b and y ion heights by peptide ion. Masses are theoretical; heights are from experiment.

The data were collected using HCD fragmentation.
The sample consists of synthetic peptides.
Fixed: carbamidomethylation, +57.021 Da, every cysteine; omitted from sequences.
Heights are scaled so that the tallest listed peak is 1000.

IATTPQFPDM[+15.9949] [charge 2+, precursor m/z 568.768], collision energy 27
1) mz:166.053 int:870 y(1)
2) mz:185.128 int:120 b(2)
3) mz:281.080 int:120 y(2)
4) mz:286.176 int:30 b(3)
5) mz:378.133 int:1000 y(3)
6) mz:387.224 int:50 b(4)
7) mz:484.277 int:20 b(5)
8) mz:525.201 int:320 y(4)
9) mz:612.335 int:60 b(6)
10) mz:750.313 int:310 y(6)
11) mz:759.404 int:80 b(7)
12) mz:851.360 int:30 y(7)
13) mz:856.456 int:40 b(8)

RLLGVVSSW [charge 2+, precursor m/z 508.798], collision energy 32
1) mz:205.097 int:1000 y(1)
2) mz:270.192 int:30 b(2)
3) mz:292.129 int:590 y(2)
4) mz:363.237 int:30 b(7)++
5) mz:379.161 int:60 y(3)
6) mz:383.277 int:50 b(3)
7) mz:440.298 int:130 b(4)
8) mz:478.230 int:20 y(4)
9) mz:539.366 int:640 b(5)
10) mz:638.435 int:550 b(6)
11) mz:725.467 int:370 b(7)
12) mz:812.499 int:420 b(8)

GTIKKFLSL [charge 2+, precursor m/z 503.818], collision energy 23
1) mz:132.102 int:144 y(1)
2) mz:159.076 int:237 b(2)
3) mz:219.134 int:1000 y(2)
4) mz:394.755 int:217 b(7)++
5) mz:424.784 int:804 y(7)++
6) mz:438.271 int:629 b(8)++
7) mz:475.308 int:196 y(8)++
8) mz:528.350 int:124 b(5)
9) mz:607.381 int:402 y(5)
10) mz:675.419 int:186 b(6)
11) mz:735.476 int:660 y(6)
12) mz:788.503 int:948 b(7)
13) mz:848.560 int:196 y(7)
14) mz:875.535 int:144 b(8)

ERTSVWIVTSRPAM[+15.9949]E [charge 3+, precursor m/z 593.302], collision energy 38
1) mz:148.060 int:100 y(1)
2) mz:286.151 int:30 b(2)
3) mz:295.096 int:70 y(2)
4) mz:366.133 int:20 y(3)
5) mz:380.193 int:80 b(6)++
6) mz:387.199 int:10 b(3)
7) mz:436.735 int:20 b(7)++
8) mz:463.186 int:120 y(4)
9) mz:474.231 int:100 b(4)
10) mz:573.299 int:590 b(5)
11) mz:619.287 int:50 y(5)
12) mz:658.359 int:60 b(11)++
13) mz:706.319 int:220 y(6)
14) mz:759.378 int:1000 b(6)
15) mz:807.367 int:550 y(7)
16) mz:872.462 int:370 b(7)
17) mz:906.435 int:280 y(8)
18) mz:971.531 int:40 b(8)
19) mz:1019.519 int:40 y(9)

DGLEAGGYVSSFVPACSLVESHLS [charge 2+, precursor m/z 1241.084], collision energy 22
1) mz:443.225 int:40 y(4)
2) mz:486.219 int:30 b(5)
3) mz:543.241 int:30 b(6)
4) mz:572.267 int:100 y(5)
5) mz:600.262 int:30 b(7)
6) mz:671.336 int:50 y(6)
7) mz:763.326 int:170 b(8)
8) mz:784.420 int:20 y(7)
9) mz:862.394 int:260 b(9)
10) mz:871.452 int:50 y(8)
11) mz:949.426 int:100 b(10)
12) mz:998.478 int:30 y(19)++
13) mz:1031.483 int:40 y(9)
14) mz:1033.996 int:50 y(20)++
15) mz:1036.458 int:50 b(11)
16) mz:1098.518 int:50 y(21)++
17) mz:1102.520 int:20 y(10)
18) mz:1183.527 int:90 b(12)
19) mz:1199.573 int:1000 y(11)
20) mz:1282.595 int:360 b(13)
21) mz:1298.641 int:120 y(12)
22) mz:1532.741 int:40 y(14)

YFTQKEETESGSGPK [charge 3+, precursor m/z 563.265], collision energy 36
1) mz:147.113 int:73 y(1)
2) mz:244.166 int:418 y(2)
3) mz:266.640 int:18 y(6)++
4) mz:301.187 int:418 y(3)
5) mz:311.139 int:236 b(2)
6) mz:388.219 int:236 y(4)
7) mz:412.187 int:36 b(3)
8) mz:445.241 int:382 y(5)
9) mz:532.273 int:1000 y(6)
10) mz:574.775 int:545 y(11)++
11) mz:638.804 int:36 y(12)++
12) mz:661.315 int:491 y(7)
13) mz:689.328 int:327 y(13)++
14) mz:694.304 int:91 b(12)++
15) mz:762.363 int:691 y(8)
16) mz:762.862 int:164 y(14)++
17) mz:797.383 int:18 b(6)
18) mz:891.405 int:655 y(9)
19) mz:926.425 int:18 b(7)
20) mz:1020.448 int:964 y(10)
21) mz:1148.543 int:582 y(11)
22) mz:1276.602 int:36 y(12)

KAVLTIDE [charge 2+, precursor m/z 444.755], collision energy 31
1) mz:148.060 int:1000 y(1)
2) mz:263.087 int:937 y(2)
3) mz:299.208 int:278 b(3)
4) mz:412.292 int:354 b(4)
5) mz:513.340 int:506 b(5)
6) mz:626.424 int:253 b(6)
7) mz:741.451 int:165 b(7)

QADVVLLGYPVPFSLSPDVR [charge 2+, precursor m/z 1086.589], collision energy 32
1) mz:175.119 int:60 y(1)
2) mz:200.103 int:70 b(2)
3) mz:274.187 int:450 y(2)
4) mz:315.130 int:220 b(3)
5) mz:414.198 int:290 b(4)
6) mz:486.267 int:140 y(4)
7) mz:513.267 int:220 b(5)
8) mz:573.299 int:140 y(5)
9) mz:626.351 int:220 b(6)
10) mz:686.383 int:30 y(6)
11) mz:739.435 int:80 b(7)
12) mz:773.415 int:60 y(7)
13) mz:796.456 int:80 b(8)
14) mz:920.484 int:20 y(8)
15) mz:959.520 int:70 b(9)
16) mz:1017.536 int:340 y(9)
17) mz:1116.605 int:20 y(10)
18) mz:1213.658 int:1000 y(11)
19) mz:1376.721 int:190 y(12)
20) mz:1399.762 int:20 b(13)
21) mz:1433.742 int:550 y(13)
22) mz:1546.826 int:150 y(14)
23) mz:1659.911 int:80 y(15)
24) mz:1758.979 int:20 y(16)

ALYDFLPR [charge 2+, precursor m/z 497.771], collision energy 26
1) mz:175.119 int:20 y(1)
2) mz:185.128 int:280 b(2)
3) mz:272.172 int:150 y(2)
4) mz:348.192 int:30 b(3)
5) mz:385.256 int:120 y(3)
6) mz:405.711 int:120 y(6)++
7) mz:462.253 int:20 y(7)++
8) mz:463.219 int:30 b(4)
9) mz:532.324 int:450 y(4)
10) mz:610.287 int:10 b(5)
11) mz:647.351 int:570 y(5)
12) mz:810.414 int:1000 y(6)
13) mz:923.499 int:10 y(7)

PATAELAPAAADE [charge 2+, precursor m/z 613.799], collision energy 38
1) mz:148.060 int:830 y(1)
2) mz:169.097 int:820 b(2)
3) mz:263.087 int:1000 y(2)
4) mz:270.145 int:430 b(3)
5) mz:334.124 int:90 y(3)
6) mz:341.182 int:330 b(4)
7) mz:405.162 int:70 y(4)
8) mz:470.225 int:670 b(5)
9) mz:476.199 int:10 y(5)
10) mz:573.251 int:320 y(6)
11) mz:583.309 int:460 b(6)
12) mz:644.289 int:40 y(7)
13) mz:654.346 int:660 b(7)
14) mz:751.398 int:60 b(8)
15) mz:822.436 int:150 b(9)
16) mz:893.473 int:40 b(10)

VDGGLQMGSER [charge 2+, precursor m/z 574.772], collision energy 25
1) mz:175.119 int:70 y(1)
2) mz:215.103 int:400 b(2)
3) mz:272.124 int:100 b(3)
4) mz:304.162 int:50 y(2)
5) mz:329.146 int:140 b(4)
6) mz:354.161 int:70 y(6)++
7) mz:391.194 int:100 y(3)
8) mz:410.703 int:20 y(7)++
9) mz:442.230 int:160 b(5)
10) mz:448.215 int:650 y(4)
11) mz:467.724 int:230 y(9)++
12) mz:525.238 int:160 y(10)++
13) mz:570.288 int:140 b(6)
14) mz:579.255 int:870 y(5)
15) mz:701.329 int:100 b(7)
16) mz:707.314 int:1000 y(6)
17) mz:820.398 int:190 y(7)
18) mz:877.420 int:160 y(8)
19) mz:934.441 int:810 y(9)
20) mz:1049.468 int:470 y(10)

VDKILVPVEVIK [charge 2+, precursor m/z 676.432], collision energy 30
1) mz:147.113 int:70 y(1)
2) mz:215.103 int:30 b(2)
3) mz:260.197 int:70 y(2)
4) mz:343.198 int:250 b(3)
5) mz:359.265 int:70 y(3)
6) mz:456.282 int:550 b(4)
7) mz:488.308 int:60 y(4)
8) mz:497.303 int:30 b(9)++
9) mz:546.837 int:10 b(10)++
10) mz:569.366 int:450 b(5)
11) mz:626.897 int:80 y(11)++
12) mz:668.434 int:230 b(6)
13) mz:684.429 int:910 y(6)
14) mz:765.487 int:10 b(7)
15) mz:783.497 int:480 y(7)
16) mz:896.582 int:1000 y(8)
17) mz:993.598 int:50 b(9)
18) mz:1009.666 int:410 y(9)
19) mz:1092.666 int:40 b(10)
20) mz:1137.760 int:30 y(10)

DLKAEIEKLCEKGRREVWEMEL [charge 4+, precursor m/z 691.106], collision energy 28
1) mz:132.102 int:750 y(1)
2) mz:229.118 int:125 b(2)
3) mz:685.705 int:125 b(17)+++
4) mz:790.746 int:250 b(19)+++
5) mz:802.403 int:750 y(19)+++
6) mz:834.426 int:375 b(20)+++
7) mz:845.102 int:750 y(20)+++
8) mz:861.409 int:250 y(13)++
9) mz:877.440 int:1000 b(21)+++
10) mz:917.951 int:250 y(14)++